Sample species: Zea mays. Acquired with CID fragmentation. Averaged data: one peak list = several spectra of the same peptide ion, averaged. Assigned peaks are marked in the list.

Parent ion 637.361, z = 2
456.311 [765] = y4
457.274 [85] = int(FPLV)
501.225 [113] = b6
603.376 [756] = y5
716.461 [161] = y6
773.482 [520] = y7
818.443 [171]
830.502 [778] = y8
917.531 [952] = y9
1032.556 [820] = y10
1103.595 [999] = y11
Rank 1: AVADSGGIFPLVK
Certainty: high
Explained intensity: 97%
Stretches of unproven order: A1-V2, P10-K13